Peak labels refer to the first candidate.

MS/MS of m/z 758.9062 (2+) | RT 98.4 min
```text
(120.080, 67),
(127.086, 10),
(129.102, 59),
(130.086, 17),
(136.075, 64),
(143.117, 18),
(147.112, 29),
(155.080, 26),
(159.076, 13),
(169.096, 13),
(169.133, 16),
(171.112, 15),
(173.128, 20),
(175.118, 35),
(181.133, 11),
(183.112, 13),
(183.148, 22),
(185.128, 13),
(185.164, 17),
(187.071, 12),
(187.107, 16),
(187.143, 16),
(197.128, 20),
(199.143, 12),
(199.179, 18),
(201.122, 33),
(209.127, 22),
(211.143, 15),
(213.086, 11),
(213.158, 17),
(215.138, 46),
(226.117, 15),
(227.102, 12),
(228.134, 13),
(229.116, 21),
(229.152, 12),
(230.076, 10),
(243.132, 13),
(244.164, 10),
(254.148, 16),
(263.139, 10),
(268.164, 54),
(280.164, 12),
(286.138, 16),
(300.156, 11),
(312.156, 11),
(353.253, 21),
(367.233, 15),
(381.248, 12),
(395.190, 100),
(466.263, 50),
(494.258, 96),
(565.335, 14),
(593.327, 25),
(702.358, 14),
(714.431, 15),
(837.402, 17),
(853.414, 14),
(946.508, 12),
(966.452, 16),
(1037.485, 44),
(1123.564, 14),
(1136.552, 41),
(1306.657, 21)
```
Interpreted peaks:
- immonium Y, 136.08
- b3, 268.16
- y9, 1037.49
- y10, 1136.55
- a2, 183.15
- a4, 353.25
- y12, 1306.66
- y7, 837.40
- y8, 966.45
- internal PGIV, 367.23
- b2, 211.14
- y13^2+, 702.36
- b11, 1123.56
- b4, 381.25
- internal VAE, 300.16
- y2-18, 263.14
Peptide call: LPGIVAEGRDDLYV
Reliability: secure, 99%
Also possible: none found
Mods: none | Molecular formula: C68H109N17O22 | Monoisotopic mass: 1515.7933 Da | Error: +3.0 ppm | Species: Homo sapiens | Order not shown by the fragments: G8-D11, L12-V14

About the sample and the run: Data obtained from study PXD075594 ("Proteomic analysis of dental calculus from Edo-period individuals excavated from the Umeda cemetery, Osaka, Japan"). Material from Homo sapiens was analysed. Experimental condition: material: dental calculus (archaeological). Proteins were subjected to digestion with trypsin. Fragmentation by HCD; spectra measured on Q Exactive Plus.